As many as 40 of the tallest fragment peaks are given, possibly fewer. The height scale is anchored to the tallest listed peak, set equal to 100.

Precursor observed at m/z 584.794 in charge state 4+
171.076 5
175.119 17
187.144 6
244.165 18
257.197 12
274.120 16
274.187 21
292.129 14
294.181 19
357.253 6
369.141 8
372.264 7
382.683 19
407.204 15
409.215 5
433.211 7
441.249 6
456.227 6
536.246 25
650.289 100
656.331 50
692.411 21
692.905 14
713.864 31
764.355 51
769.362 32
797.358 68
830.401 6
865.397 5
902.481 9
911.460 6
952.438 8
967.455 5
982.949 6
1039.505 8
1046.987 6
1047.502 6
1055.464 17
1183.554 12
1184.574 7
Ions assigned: 244.165 is y2 +KP, 372.264 is y3 +K, 713.864 is y12++, 407.204 is b3 +RSY, 536.246 is b4 +E, 650.289 is b5 +N, 797.358 is b6 +F, 967.455 is b8 +IG, 982.949 is b16++, 769.362 is a6, 257.197 is KK internal
Sequences that fit:
* RSYENFIGNTHYRPNDKKP (90%)
Modifications: none
Molecular formula: C103H154N32O31
Bond coverage: 8 of 18
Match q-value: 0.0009
Source protein: Zinc finger protein 217 (Zfp217, Q3U0X6)
Position in protein: 1023-1041
Species: Mus musculus
Neutral mass: 2335.147 Da
Stretches of unproven order: R1-Y3, N9-D16, K18-P19

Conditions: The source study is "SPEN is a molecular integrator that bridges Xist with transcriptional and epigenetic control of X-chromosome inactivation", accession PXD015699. This one is from Mus musculus. Sample details: material: nuclear extract; extract: GFP-trap immunoprecipitate. The sample was digested using trypsin. Tandem mass spectra were obtained on Q Exactive HF-X by means of HCD fragmentation.